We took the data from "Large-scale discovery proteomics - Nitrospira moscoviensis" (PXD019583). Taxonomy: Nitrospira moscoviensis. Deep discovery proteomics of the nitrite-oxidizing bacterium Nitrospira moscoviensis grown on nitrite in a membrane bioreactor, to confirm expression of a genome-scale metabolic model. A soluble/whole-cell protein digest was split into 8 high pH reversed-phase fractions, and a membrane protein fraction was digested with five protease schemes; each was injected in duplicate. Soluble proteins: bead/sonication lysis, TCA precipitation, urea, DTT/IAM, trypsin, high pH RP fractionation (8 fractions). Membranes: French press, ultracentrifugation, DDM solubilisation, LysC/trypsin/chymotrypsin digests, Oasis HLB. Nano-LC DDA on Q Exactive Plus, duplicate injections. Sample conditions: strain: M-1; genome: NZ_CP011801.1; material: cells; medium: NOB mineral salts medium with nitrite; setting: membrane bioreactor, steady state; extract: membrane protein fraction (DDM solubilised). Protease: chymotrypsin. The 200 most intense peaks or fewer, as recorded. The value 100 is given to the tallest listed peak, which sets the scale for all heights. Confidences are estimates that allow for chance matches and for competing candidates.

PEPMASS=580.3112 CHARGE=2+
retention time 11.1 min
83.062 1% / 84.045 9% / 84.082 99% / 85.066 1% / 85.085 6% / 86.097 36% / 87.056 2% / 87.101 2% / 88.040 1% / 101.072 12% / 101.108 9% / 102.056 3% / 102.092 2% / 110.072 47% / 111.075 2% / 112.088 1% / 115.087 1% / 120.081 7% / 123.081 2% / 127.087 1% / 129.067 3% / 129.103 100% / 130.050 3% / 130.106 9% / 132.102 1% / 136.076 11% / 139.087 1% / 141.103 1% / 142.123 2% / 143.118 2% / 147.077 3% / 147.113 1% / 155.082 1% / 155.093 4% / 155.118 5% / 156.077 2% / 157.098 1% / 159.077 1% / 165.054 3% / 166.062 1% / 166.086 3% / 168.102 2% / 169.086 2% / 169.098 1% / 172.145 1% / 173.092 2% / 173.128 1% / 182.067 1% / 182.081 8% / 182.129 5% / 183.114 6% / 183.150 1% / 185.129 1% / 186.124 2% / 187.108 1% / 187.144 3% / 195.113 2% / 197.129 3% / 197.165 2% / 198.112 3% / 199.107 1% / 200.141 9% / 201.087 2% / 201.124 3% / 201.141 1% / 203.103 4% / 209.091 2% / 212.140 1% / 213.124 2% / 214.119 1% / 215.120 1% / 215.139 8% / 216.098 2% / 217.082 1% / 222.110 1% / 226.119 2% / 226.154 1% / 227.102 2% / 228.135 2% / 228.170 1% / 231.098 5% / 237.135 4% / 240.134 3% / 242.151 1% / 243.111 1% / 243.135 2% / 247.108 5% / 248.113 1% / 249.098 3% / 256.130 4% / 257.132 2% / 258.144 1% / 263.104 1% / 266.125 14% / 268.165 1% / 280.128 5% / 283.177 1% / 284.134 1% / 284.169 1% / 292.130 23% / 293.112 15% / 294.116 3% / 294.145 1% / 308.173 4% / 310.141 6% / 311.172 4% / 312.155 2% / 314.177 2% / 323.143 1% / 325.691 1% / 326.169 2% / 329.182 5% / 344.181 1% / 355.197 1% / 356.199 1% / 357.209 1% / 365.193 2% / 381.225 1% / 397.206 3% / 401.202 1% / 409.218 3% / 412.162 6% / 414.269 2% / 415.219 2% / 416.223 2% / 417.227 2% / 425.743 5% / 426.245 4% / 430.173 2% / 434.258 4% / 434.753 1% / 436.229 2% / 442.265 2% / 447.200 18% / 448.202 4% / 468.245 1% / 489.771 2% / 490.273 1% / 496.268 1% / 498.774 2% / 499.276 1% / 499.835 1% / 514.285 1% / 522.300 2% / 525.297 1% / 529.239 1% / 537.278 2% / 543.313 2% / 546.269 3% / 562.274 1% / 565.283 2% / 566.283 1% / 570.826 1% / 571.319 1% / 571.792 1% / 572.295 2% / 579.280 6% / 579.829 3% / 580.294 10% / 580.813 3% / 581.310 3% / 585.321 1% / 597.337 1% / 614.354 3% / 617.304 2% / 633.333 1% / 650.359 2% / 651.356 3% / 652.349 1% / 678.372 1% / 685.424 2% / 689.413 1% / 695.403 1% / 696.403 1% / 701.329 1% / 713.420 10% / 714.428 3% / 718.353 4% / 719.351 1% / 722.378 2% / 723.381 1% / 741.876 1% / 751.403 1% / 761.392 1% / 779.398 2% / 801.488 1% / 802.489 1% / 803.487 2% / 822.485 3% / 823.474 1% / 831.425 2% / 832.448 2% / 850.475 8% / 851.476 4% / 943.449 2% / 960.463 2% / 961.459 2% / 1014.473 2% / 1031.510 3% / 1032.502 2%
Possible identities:
1. KAELTAVHQY [high, 99%]
Modifications: none; Formula: C52H82N14O16; Theoretical neutral mass: 1158.6033 Da; Precursor error: +3.9 ppm; Bonds covered: 9 of 9; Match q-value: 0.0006; From protein: Bacterioferritin (bfrA, A0A0K2G9N6); Species: Nitrospira moscoviensis; Neutral mass: 1158.608 Da; Stretches of unproven order: none
Fragment annotation: 84.045 (imm(E-H2O)); 84.082 (imm(K-NH3)); 85.085 (imm(K-NH3) M+1); 86.097 (imm(L/I)); 87.101 (imm(L/I) M+1); 101.072 (imm(Q)); 101.108 (a(1)); 102.056 (imm(E)); 110.072 (imm(H)); 111.075 (imm(H) M+1); 136.076 (imm(Y)); 172.145 (a(2)); 182.081 (y(1)); 182.129 (b(2)-H2O); 183.114 (b(2)-NH3); 200.141 (b(2)); 292.130 (y(2)-H2O); 293.112 (y(2)-NH3); 294.116 (y(2)-NH3 M+1); 308.173 (int(AVH)); 310.141 (y(2)); 311.172 (b(3)-H2O); 312.155 (b(3)-NH3); 326.169 (int(ELT-H2O)); 329.182 (b(3)); 344.181 (int(ELT)); 357.209 (b(7) 2+); 365.193 (int(VHQ)); 409.218 (int(TAVH)); 414.269 (a(4)); 415.219 (int(AELT)); 416.223 (y(7) 2+); 425.743 (b(8) 2+); 426.245 (b(8) 2+ M+1); 430.173 (y(3)-NH3); 436.229 (int(AVHQ)); 442.265 (b(4)); 447.200 (y(3)); 448.202 (y(3) M+1); 489.771 (b(9) 2+); 490.273 (b(9) 2+ M+1); 525.297 (b(5)-H2O); 529.239 (y(4)-NH3); 543.313 (b(5)); 546.269 (y(4)); 571.792 (prec-NH3 2+); 614.354 (b(6)); 617.304 (y(5)); 685.424 (a(7)); 695.403 (b(7)-H2O); 696.403 (b(7)-NH3); 701.329 (y(6)-NH3); 713.420 (b(7)); 714.428 (b(7) M+1); 718.353 (y(6)); 719.351 (y(6) M+1); 822.485 (a(8)); 831.425 (y(7)); 850.475 (b(8)); 851.476 (b(8) M+1); 943.449 (y(8)-NH3); 960.463 (y(8)); 961.459 (y(8) M+1); 1014.473 (y(9)-NH3); 1031.510 (y(9))